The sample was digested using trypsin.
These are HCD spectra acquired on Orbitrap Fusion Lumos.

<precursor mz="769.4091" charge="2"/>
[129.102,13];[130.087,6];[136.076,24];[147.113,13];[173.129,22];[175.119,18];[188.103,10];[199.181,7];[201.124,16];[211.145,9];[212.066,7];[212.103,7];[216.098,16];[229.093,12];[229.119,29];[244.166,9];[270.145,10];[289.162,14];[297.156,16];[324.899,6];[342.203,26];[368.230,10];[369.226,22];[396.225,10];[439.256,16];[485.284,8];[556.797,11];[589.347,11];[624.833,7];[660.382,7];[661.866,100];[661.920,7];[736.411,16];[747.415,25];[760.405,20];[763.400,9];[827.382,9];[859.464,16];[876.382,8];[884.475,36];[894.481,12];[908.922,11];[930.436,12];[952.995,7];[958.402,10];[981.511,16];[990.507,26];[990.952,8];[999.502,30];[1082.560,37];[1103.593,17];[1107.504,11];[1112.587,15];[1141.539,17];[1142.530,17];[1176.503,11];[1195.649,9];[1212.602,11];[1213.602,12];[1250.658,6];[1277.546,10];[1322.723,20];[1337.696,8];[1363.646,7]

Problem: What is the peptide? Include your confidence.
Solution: NTPLLDHSAPFVAR
Match confidence: very high

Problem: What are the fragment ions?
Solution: y1 = 175.119, y5 = 589.347, y6 = 660.382, y7 = 747.415, y8 = 884.475, y9 = 999.502, y10 = 1112.587, y10 2+ = 556.797, y12 = 1322.723, y12 2+ = 661.866, b2 = 216.098, a2 = 188.103, precursor-H2O 2+ = 760.405, internal LLD = 342.203, internal PLLD = 439.256

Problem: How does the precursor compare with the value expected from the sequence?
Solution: Error -0.8 ppm vs. calculated m/z 769.4097.

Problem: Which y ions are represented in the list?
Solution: y1, y5, y6, y7, y8, y9, y10 and y12.

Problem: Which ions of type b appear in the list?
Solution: b2.